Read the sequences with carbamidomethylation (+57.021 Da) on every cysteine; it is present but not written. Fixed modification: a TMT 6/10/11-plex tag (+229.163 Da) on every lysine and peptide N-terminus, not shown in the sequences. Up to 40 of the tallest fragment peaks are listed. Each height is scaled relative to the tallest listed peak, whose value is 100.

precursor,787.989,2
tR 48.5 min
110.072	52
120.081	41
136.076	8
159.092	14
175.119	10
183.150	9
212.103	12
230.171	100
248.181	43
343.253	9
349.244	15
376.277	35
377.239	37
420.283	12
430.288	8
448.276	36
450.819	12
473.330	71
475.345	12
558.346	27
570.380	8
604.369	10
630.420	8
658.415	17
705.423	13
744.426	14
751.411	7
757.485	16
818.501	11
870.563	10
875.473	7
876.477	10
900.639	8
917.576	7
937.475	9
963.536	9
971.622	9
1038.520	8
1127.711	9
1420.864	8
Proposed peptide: FAPIVLTMPK (confidence 99%)
Molecular formula: C70[13C]8H129N13[15N]2O16S
Calculated monoisotopic mass: 1573.9672 Da
Matched intensity: 60%
Bond coverage: 8 of 9
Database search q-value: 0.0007
Protein: Cartilage intermediate layer protein 1 (CILP, O75339)
Protein positions: 282-291
Species: Homo sapiens
Neutral mass: 1573.963 Da
Peak assignments: [(120.081, "imm(F)"), (230.171, "tag ion"), (349.244, "a1"), (376.277, "y1"), (377.239, "b1"), (420.283, "a2"), (448.276, "b2"), (473.330, "y2"), (604.369, "y3"), (630.420, "a4"), (658.415, "b4"), (705.423, "y4"), (757.485, "b5"), (818.501, "y5"), (870.563, "b6"), (917.576, "y6"), (971.622, "b7"), (1127.711, "y8")]

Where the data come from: The material is from Homo sapiens. Enzymatic digestion was performed using trypsin. Tandem mass spectra were obtained on Q Exactive by means of HCD fragmentation.